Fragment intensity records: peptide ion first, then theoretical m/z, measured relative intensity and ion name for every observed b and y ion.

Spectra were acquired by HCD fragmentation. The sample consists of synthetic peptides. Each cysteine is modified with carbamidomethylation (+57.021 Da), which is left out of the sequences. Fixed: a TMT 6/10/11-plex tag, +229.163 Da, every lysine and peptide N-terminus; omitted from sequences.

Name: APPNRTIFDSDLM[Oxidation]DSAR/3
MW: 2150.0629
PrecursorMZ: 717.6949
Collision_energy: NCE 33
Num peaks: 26
175.119 210 y1
246.156 40 y2
301.207 539 b1
333.188 669 y3
383.232 150 b5++
398.260 30 b2
433.756 60 b6++
448.215 60 y4
490.298 40 b7++
563.832 60 b8++
595.250 20 y5
609.356 40 b4
621.346 999 b9++
664.862 40 b10++
722.375 869 b11++
778.917 160 b12++
823.361 10 y7
852.435 50 b13++
877.412 20 y15++
909.948 160 b14++
925.939 210 y16++
953.464 30 b15++
988.983 50 b16++
1025.420 40 y9
1172.489 40 y10
1386.621 20 y12

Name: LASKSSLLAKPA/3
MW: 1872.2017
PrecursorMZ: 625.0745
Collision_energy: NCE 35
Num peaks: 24
187.108 369 y2
343.254 369 b1
414.291 152 b2
429.794 196 b4++
473.310 196 b5++
501.323 65 b3
516.826 478 b6++
544.366 239 y3
573.368 695 b7++
615.403 565 y4
629.910 760 b8++
665.429 478 b9++
686.950 65 y9++
728.487 217 y5
730.466 196 y10++
765.985 999 y11++
841.571 87 y6
844.058 87 b10++
928.603 65 y7
1015.635 65 y8
1032.645 22 b6
1145.729 43 b7
1258.813 43 b8
1329.851 43 b9

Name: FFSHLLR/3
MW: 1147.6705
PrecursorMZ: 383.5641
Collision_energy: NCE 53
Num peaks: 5
175.119 999 y1
288.203 206 y2
377.239 646 b1
401.287 147 y3
524.307 88 b2

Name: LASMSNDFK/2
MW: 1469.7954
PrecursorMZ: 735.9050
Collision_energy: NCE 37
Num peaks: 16
343.254 659 b1
376.276 340 y1
414.291 430 b2
501.323 410 b3
523.344 999 y2
632.364 200 b4
638.371 140 y3
719.396 130 b5
752.414 120 y4
833.439 110 b6
839.446 240 y5
948.466 639 b7
970.487 120 y6
1057.519 220 y7
1095.534 70 b8
1128.556 300 y8

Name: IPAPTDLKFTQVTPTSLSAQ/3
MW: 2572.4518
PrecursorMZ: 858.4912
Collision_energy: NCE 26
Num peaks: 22
147.076 370 y1
218.114 190 y2
305.146 110 y3
343.254 130 b1
418.230 30 y4
505.262 20 y5
511.344 20 b3
647.910 90 b8++
703.362 160 y7
721.445 60 b9++
771.968 70 b10++
804.410 90 y8
824.472 40 b6
835.998 160 b11++
885.532 519 b12++
936.056 999 b13++
937.556 60 b7
1035.106 100 b15++
1078.622 100 b16++
1135.164 190 b17++
1178.680 210 b18++
1214.199 130 b19++

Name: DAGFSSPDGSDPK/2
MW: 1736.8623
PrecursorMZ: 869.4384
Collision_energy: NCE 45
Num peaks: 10
345.197 669 b1
376.276 310 y1
416.234 250 b2
473.256 410 b3
473.328 999 y2
620.324 190 b4
707.356 110 b5
732.409 20 y5
794.388 40 b6
1006.468 20 b8

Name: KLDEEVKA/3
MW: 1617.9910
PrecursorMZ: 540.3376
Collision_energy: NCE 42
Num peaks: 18
294.218 230 b1++
350.760 70 b2++
408.273 999 b3++
447.313 380 y2
472.794 250 b4++
537.316 539 b5++
546.381 250 y3
586.850 140 b6++
587.428 110 b1
675.424 110 y4
700.512 20 b2
804.466 180 y5
815.539 140 b3
919.493 90 y6
944.582 60 b4
1032.578 110 y7
1073.624 160 b5
1172.693 50 b6

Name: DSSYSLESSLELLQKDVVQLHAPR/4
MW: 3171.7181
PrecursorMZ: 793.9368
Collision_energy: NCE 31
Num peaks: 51
175.119 30 y1
240.638 40 y4++
241.142 10 y6+++
272.172 160 y2
297.180 30 y5++
343.209 150 y3
345.197 20 b1
361.209 20 y6++
410.743 60 y7++
432.229 20 b2
460.277 90 y8++
480.268 200 y4
519.261 120 b3
544.996 40 y12+++
582.691 60 y13+++
593.352 130 y5
625.705 50 y14+++
663.400 80 y15+++
682.325 330 b4
692.411 60 y16+++
696.420 360 y10++
721.410 310 y6
760.449 669 y11++
764.436 50 y18+++
769.357 689 b5
816.991 739 y12++
820.479 400 y7
831.141 30 y20+++
873.533 679 y13++
882.441 559 b6
919.547 130 y8
938.054 999 y14++
944.179 40 b21+++
967.859 30 b22+++
994.596 430 y15++
1011.483 370 b7
1034.574 220 y9
1038.112 430 y16++
1070.083 30 b15++
1081.628 679 y17++
1098.515 160 b8
1127.596 120 b16++
1146.150 290 y18++
1177.131 70 b17++
1185.547 200 b9
1202.692 60 y19++
1226.665 60 b18++
1246.208 20 y20++
1290.694 50 b19++
1298.631 60 b10
1427.674 110 b11

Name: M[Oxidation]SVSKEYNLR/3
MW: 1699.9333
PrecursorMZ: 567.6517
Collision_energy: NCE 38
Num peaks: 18
175.119 888 y1
288.203 79 y2
377.206 63 b1
402.246 32 y3
464.238 48 b2
504.302 95 b5++
526.309 127 y6++
563.306 159 b3
565.309 333 y4
568.823 238 b6++
569.825 174 y7++
619.359 999 y8++
650.355 95 b7++
662.875 745 y9++
694.352 63 y5
707.376 222 b8++
763.918 63 b9++
1138.642 16 y7

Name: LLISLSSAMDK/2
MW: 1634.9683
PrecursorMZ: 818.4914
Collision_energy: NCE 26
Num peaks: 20
343.254 450 b1
376.276 999 y1
456.338 400 b2
491.303 140 y2
569.422 430 b3
622.343 140 y3
656.454 180 b4
693.380 130 y4
769.539 210 b5
780.412 200 y5
856.570 130 b6
867.444 320 y6
943.603 60 b7
980.528 130 y7
1014.640 90 b8
1067.560 460 y8
1145.680 80 b9
1180.645 260 y9
1260.707 500 b10
1293.729 250 y10

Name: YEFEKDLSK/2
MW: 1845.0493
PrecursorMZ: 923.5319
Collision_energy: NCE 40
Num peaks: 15
376.276 999 y1
393.234 430 b1
463.308 430 y2
522.276 629 b2
524.842 150 y5++
576.392 739 y3
635.840 509 b6++
662.897 160 y7++
669.345 230 b3
691.419 290 y4
798.387 330 b4
1048.677 130 y5
1155.645 180 b5
1270.672 849 b6
1324.788 120 y7

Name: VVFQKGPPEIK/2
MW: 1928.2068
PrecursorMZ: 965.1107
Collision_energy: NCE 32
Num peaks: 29
329.239 460 b1
376.276 799 y1
428.307 460 b2
489.360 410 y2
530.850 30 b5++
559.360 60 b6++
575.375 270 b3
607.887 50 b7++
613.897 180 y7++
618.402 40 y3
656.413 20 b8++
677.927 170 y8++
703.434 280 b4
715.455 140 y4
720.934 310 b9++
751.461 340 y9++
777.476 340 b10++
800.995 519 y10++
812.508 759 y5
869.529 999 y6
1060.692 779 b5
1117.713 669 b6
1214.766 50 b7
1226.787 330 y7
1354.846 130 y8
1440.861 290 b9
1501.914 280 y9
1553.946 260 b10
1600.983 200 y10